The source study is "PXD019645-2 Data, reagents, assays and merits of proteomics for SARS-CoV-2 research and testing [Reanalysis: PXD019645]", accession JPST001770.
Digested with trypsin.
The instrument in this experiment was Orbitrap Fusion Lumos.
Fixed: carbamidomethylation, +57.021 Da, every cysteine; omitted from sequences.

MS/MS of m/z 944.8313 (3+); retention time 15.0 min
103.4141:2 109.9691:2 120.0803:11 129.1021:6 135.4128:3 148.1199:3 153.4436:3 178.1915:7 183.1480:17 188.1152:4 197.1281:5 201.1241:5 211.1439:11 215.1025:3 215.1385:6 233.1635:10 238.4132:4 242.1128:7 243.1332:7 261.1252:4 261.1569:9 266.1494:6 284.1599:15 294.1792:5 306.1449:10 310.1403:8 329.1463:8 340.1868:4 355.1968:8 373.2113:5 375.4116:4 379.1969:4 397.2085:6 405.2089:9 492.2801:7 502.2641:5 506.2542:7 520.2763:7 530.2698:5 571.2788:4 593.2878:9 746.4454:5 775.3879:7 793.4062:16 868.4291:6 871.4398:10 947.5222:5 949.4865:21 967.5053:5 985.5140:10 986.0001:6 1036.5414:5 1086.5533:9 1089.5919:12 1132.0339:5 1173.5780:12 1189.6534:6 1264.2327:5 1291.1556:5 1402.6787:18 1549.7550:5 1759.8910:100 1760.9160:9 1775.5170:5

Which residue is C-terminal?
Lysine [K].

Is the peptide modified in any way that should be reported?
Modifications to report: none.

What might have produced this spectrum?
LTSAFIETPIPLFTQSHGVSLSTGSGGK (99%)

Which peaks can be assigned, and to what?
1759.8910 -> y18+, 949.4865 -> y11+, 1402.6787 -> y15+, 183.1480 -> internal PI-CO, 793.4062 -> y9+, 284.1599 -> b3-H2O+, 1173.5780 -> y13+, 120.0803 -> imm. F, 211.1439 -> internal PI, 306.1449 -> internal SAF, 871.4398 -> y18-H2O++, 985.5140 -> y20++, 261.1569 -> y3+, 1086.5533 -> y12+, 593.2878 -> y7+, 405.2089 -> y5+, 355.1968 -> b4-H2O+, 520.2763 -> b5+, 243.1332 -> internal IE, 492.2801 -> a5+, 506.2542 -> y6+, 775.3879 -> y16++, 397.2085 -> y9++, 215.1385 -> b2+, 129.1021 -> y1-H2O+, 502.2641 -> b5-H2O+, 373.2113 -> b4+, 197.1281 -> b2-H2O+, 201.1241 -> internal SL, 1549.7550 -> y16+

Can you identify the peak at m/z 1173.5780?
That peak, m/z 1173.5780, is y13+: the last 13 residues (SHGVSLSTGSGGK), charge 1+.

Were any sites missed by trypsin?
The peptide contains none.

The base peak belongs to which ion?
m/z: 1759.8910 | Ion: y18+ | Description: the last 18 residues (PLFTQSHGVSLSTGSGGK), charge 1+